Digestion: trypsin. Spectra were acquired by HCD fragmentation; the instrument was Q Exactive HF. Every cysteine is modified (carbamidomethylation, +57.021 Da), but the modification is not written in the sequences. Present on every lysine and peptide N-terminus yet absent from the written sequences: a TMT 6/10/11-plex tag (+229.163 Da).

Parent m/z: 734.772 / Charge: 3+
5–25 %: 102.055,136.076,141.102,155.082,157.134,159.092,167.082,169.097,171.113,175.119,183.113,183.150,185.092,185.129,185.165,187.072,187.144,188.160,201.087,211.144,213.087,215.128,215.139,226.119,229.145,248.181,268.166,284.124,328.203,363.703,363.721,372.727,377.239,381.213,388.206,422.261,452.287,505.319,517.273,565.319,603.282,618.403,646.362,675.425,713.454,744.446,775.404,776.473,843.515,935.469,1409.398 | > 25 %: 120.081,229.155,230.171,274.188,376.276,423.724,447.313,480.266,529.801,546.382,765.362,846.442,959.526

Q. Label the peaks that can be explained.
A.
ion	m/z
imm. E	102.055
cleaved tag	230.171
y1	376.276
y2	447.313
y3	546.382
b4	646.362
y4	675.425
b5	775.404
y5	776.473
b6	846.442
b7	959.526

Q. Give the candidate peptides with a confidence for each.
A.
- SLTDEALVALLATEVAK - 99%

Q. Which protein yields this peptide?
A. Peptidase M24 domain-containing protein (EHUX00137_LOCUS35417, A0A7S3TAY1), residues 388 to 404; number of other genes with the same peptide: 1.

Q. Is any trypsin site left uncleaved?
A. No, none.